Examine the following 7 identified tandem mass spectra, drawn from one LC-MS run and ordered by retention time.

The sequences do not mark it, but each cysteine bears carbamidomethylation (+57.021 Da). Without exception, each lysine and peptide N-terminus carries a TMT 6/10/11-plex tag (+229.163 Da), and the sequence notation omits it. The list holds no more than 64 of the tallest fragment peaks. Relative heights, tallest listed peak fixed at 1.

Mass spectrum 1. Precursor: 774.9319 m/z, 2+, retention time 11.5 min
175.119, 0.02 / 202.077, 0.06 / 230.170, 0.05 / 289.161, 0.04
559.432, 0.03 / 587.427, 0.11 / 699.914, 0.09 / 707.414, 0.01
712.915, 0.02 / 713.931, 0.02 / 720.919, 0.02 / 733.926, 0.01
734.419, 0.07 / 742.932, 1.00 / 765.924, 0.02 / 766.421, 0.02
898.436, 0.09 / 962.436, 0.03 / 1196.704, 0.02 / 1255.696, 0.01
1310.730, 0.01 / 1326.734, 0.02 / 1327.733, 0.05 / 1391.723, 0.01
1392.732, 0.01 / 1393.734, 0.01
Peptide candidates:
1. KPATAGM(ox)ENR 90%
Peak labels:
y1: 175.12
y2: 289.16
y9: 962.44
b1: 587.43
y9-CH4SO: 898.44
b8-CH4SO: 1196.70
a1: 559.43
precursor-CH4SO++: 742.93
precursor-H2O++: 765.92
precursor-NH3++: 766.42
tag ion: 230.17

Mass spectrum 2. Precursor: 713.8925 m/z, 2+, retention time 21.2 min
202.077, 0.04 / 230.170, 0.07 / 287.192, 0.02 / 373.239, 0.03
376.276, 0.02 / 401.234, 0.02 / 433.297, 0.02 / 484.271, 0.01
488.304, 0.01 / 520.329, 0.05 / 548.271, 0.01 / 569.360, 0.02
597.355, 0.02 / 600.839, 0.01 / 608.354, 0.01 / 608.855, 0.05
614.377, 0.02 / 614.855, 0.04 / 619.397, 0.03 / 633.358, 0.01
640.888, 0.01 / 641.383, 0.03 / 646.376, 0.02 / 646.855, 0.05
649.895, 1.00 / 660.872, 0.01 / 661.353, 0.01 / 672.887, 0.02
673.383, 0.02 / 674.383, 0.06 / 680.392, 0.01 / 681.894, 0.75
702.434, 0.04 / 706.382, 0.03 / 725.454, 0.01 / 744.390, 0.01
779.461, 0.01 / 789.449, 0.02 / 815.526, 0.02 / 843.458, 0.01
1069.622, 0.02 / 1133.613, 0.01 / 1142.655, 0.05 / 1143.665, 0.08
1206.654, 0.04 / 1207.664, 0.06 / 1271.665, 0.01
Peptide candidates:
1. GNM(ox)LM(ox)VSGK 90%
Peak labels:
y1: 376.28
y2: 433.30
y3: 520.33
y4: 619.40
b1: 287.19
b2: 401.23
b3: 548.27
b4: 661.35
y5-CH4SO: 702.43
b3-CH4SO: 484.27
b4-CH4SO: 597.36
b5-CH4SO: 744.39
b6-CH4SO: 843.46
a2: 373.24
a4: 633.36
precursor-CH4SO++: 681.89
tag ion: 230.17

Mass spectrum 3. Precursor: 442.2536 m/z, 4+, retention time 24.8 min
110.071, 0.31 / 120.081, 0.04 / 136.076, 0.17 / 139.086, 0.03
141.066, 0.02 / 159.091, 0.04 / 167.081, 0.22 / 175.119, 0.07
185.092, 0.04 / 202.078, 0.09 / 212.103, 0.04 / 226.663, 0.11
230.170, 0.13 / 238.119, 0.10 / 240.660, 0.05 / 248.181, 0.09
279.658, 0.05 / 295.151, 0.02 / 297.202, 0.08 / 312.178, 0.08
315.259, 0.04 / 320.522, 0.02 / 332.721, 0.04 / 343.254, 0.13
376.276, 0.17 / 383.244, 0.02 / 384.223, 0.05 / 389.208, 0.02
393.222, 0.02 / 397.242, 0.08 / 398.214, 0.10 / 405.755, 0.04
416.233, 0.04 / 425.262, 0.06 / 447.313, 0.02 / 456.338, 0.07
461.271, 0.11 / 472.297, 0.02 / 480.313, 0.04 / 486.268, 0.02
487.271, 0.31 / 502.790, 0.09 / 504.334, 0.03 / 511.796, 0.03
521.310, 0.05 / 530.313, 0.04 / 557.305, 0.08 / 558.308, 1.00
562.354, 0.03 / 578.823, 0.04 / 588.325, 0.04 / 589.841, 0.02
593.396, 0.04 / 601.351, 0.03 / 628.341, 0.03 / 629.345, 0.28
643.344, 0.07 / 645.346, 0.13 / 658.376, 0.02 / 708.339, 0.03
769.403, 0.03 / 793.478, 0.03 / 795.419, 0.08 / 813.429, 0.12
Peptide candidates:
1. ILHAEQTVGYIHR 99%
Peak labels:
y1: 175.12
y2: 312.18
y3: 425.26
y4: 588.33
y5: 645.35
b1: 343.25
b2: 456.34
b3: 593.40
b3++: 297.20
b4++: 332.72
b5: 793.48
b5++: 397.24
b6++: 461.27
b7++: 511.80
b9++: 589.84
y2-NH3: 295.15
b7-H2O++: 502.79
a1: 315.26
Imm-H: 110.07
Imm-Y: 136.08
tag ion: 230.17

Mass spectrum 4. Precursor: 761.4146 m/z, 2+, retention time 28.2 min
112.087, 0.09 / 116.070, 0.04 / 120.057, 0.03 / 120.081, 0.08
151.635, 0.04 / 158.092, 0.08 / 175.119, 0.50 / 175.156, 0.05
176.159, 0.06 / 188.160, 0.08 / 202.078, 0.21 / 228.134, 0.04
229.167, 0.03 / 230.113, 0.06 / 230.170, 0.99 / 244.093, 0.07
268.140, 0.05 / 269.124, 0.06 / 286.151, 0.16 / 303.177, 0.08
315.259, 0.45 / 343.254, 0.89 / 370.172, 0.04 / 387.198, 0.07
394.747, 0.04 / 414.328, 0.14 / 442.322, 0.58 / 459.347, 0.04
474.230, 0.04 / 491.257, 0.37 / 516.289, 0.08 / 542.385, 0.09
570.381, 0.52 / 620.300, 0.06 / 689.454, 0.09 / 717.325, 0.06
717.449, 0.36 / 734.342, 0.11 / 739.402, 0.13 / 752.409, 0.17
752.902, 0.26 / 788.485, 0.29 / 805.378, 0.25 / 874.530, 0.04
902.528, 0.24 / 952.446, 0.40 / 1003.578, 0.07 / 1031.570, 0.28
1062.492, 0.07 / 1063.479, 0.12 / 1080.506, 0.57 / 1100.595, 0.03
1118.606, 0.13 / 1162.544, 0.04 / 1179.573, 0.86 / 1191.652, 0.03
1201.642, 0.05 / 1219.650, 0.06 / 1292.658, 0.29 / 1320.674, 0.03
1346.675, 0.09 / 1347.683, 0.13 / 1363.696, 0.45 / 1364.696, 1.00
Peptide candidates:
1. LVQFANESTQR 99%
Peak labels:
y1: 175.12
y2: 303.18
y4: 491.26
y5: 620.30
y6: 734.34
y7: 805.38
y8: 952.45
y9: 1080.51
y10: 1179.57
b1: 343.25
b2: 442.32
b3: 570.38
b4: 717.45
b5: 788.49
b6: 902.53
b7: 1031.57
b8: 1118.61
b9: 1219.65
y1-NH3: 158.09
y2-NH3: 286.15
y3-NH3: 387.20
y4-NH3: 474.23
y9-H2O: 1062.49
y9-NH3: 1063.48
y10-NH3: 1162.54
b8-H2O: 1100.60
b9-H2O: 1201.64
a1: 315.26
a2: 414.33
a3: 542.39
a4: 689.45
a6: 874.53
a7: 1003.58
a9: 1191.65
precursor-H2O++: 752.41
precursor-NH3++: 752.90
int. VQ: 228.13
int. TQ: 230.11
int. NE: 244.09
Imm-R-NH3: 112.09
Imm-F: 120.08
tag ion: 230.17

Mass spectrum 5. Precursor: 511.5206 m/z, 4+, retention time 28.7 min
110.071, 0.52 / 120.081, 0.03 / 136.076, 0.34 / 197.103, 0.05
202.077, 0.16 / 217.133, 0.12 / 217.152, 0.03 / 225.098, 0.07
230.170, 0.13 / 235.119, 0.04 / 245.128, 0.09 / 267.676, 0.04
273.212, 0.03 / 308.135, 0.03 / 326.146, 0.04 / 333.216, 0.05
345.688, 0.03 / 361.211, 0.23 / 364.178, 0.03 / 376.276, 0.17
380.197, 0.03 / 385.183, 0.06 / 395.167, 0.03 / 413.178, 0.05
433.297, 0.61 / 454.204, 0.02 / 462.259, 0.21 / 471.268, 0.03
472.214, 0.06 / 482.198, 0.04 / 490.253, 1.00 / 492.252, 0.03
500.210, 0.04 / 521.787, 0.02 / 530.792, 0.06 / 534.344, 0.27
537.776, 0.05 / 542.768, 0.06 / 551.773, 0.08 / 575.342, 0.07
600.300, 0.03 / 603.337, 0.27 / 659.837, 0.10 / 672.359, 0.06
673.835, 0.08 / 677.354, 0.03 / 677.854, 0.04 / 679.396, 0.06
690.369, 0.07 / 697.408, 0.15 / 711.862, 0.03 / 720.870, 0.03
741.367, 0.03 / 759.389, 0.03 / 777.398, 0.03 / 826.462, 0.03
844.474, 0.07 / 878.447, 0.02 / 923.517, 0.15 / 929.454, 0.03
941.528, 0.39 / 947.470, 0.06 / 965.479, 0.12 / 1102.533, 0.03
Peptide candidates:
1. MEISSTSHPFYTGK 99%
Peak labels:
y1: 376.28
y2: 433.30
y2++: 217.15
y3: 534.34
y3++: 267.68
y4: 697.41
y5: 844.47
y6: 941.53
y6++: 471.27
y10++: 677.35
y11++: 720.87
b1: 361.21
b2: 490.25
b3: 603.34
b4: 690.37
b5: 777.40
b6: 878.45
b7: 965.48
b8: 1102.53
b8++: 551.77
b9++: 600.30
b10++: 673.84
y4-H2O: 679.40
y5-H2O: 826.46
y6-H2O: 923.52
y7-H2O++: 530.79
y11-H2O++: 711.86
b4-H2O: 672.36
b5-H2O: 759.39
b7-H2O: 947.47
b8-H2O++: 542.77
a1: 333.22
a2: 462.26
a3: 575.34
int. SH-CO: 197.10
int. PF-CO: 217.13
int. SH: 225.10
int. HP: 235.12
int. PF: 245.13
int. TSH-H2O: 308.14
int. TSH: 326.15
int. STSH: 413.18
Imm-H: 110.07
Imm-F: 120.08
Imm-Y: 136.08
tag ion: 230.17
y10++ iso1: 677.85

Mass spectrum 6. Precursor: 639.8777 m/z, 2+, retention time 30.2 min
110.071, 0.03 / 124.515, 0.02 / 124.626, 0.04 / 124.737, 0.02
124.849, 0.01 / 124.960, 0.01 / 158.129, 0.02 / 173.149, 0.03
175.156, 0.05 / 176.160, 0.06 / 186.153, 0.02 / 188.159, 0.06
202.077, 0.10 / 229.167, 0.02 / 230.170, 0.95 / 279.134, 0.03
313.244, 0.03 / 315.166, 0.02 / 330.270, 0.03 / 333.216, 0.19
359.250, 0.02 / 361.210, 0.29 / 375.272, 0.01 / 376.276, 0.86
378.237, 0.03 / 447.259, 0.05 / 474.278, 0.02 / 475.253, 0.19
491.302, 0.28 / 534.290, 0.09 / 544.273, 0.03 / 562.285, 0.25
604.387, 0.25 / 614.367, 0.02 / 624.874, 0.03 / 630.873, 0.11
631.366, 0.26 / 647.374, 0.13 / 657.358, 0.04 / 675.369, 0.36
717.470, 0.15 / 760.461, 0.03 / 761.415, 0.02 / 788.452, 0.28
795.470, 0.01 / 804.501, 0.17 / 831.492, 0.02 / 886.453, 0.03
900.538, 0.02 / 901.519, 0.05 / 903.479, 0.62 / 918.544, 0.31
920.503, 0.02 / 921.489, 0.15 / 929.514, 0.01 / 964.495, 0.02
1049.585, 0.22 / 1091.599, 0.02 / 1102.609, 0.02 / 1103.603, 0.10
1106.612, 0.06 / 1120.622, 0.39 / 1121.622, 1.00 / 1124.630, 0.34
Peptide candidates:
1. MNSLIDK 99%
Peak labels:
y1: 376.28
y2: 491.30
y3: 604.39
y4: 717.47
y5: 804.50
y6: 918.54
b1: 361.21
b2: 475.25
b3: 562.29
b4: 675.37
b5: 788.45
b6: 903.48
y1-NH3: 359.25
y2-NH3: 474.28
y6-H2O: 900.54
y6-NH3: 901.52
b3-H2O: 544.27
b4-H2O: 657.36
b6-NH3: 886.45
a1: 333.22
a2: 447.26
a3: 534.29
a4: 647.37
a5: 760.46
precursor-H2O++: 630.87
precursor-NH3++: 631.37
int. NSL: 315.17
tag ion: 230.17

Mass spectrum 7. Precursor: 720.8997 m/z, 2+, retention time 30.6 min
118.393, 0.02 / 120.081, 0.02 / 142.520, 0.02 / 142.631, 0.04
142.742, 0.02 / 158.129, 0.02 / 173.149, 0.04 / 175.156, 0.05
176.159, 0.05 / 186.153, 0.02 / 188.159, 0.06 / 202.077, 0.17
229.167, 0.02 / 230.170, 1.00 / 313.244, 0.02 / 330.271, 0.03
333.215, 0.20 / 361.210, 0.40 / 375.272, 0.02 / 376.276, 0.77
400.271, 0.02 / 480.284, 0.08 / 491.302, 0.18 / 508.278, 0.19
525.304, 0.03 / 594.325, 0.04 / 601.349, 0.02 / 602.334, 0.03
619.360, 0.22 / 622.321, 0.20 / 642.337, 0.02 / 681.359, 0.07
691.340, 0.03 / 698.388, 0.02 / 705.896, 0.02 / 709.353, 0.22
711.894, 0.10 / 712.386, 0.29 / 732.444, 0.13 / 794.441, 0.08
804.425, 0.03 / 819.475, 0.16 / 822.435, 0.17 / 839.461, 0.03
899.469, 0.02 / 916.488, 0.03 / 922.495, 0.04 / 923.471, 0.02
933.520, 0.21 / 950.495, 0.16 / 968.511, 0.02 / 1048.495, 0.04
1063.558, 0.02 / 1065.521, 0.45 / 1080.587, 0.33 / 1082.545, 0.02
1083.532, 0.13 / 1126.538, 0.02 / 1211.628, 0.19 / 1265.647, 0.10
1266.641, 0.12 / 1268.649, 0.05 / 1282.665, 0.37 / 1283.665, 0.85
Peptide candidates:
1. MFNSLQDK 99%
Peak labels:
y1: 376.28
y2: 491.30
y3: 619.36
y4: 732.44
y5: 819.48
y6: 933.52
y7: 1080.59
b1: 361.21
b2: 508.28
b3: 622.32
b4: 709.35
b5: 822.44
b6: 950.50
b7: 1065.52
y3-H2O: 601.35
y3-NH3: 602.33
y6-NH3: 916.49
y7-NH3: 1063.56
b4-H2O: 691.34
b5-H2O: 804.43
b7-NH3: 1048.50
a1: 333.22
a2: 480.28
a3: 594.33
a4: 681.36
a5: 794.44
a6: 922.50
precursor-H2O++: 711.89
precursor-NH3++: 712.39
Imm-F: 120.08
tag ion: 230.17

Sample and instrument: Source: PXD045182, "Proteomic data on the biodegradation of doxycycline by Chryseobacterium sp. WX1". Organism of origin: Chryseobacterium sp. P567. Experimental condition: strain: WX1; material: cells; time: 24 h; medium: doxycycline degradation medium. Enzyme: trypsin. The fragmentation method was HCD, and the measurements were made on Orbitrap Exploris 480.